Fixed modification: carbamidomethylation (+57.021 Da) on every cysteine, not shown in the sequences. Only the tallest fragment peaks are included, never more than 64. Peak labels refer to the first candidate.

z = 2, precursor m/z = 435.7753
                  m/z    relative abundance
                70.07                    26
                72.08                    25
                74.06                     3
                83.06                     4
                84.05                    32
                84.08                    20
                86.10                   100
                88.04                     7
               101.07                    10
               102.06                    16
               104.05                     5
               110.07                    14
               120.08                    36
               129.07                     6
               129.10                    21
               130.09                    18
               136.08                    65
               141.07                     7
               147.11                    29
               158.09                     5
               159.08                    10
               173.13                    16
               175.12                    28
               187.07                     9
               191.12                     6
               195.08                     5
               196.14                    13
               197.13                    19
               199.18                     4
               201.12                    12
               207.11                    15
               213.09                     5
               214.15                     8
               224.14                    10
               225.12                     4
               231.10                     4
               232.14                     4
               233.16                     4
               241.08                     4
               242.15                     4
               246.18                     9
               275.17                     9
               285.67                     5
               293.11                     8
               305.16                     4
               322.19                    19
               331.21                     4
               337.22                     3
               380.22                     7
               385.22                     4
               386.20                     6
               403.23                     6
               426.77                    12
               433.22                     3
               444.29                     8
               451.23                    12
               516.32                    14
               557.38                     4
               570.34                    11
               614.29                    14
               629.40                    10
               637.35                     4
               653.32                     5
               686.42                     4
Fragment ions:
- y(1) +K, 147.11
- y(3) +GA, 275.17
- y(4) +Q, 403.23
- y(5) +L, 516.32
- y(6) +I, 629.40
- b(2) +QL, 242.15
- y(1)-H2O, 129.10
- y(1)-NH3, 130.09
- y(2)-NH3, 201.12
- y(4)-H2O, 385.22
- y(4)-NH3, 386.20
- b(2)-H2O, 224.14
- b(2)-NH3, 225.12
- b(3)-H2O, 337.22
- a(1), 101.07
- a(2), 214.15
- prec-H2O++, 426.77
- Imm-Q-NH3, 84.05
- Imm-K-NH3, 84.08
- Imm-L/I, 86.10
Possible peptides:
#1 QLILQGAK (98%)
PTMs: none; Chemical formula: C39H71N11O11; Neutral mass: 869.536 Da

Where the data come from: The protease used was trypsin. Fragmentation: HCD.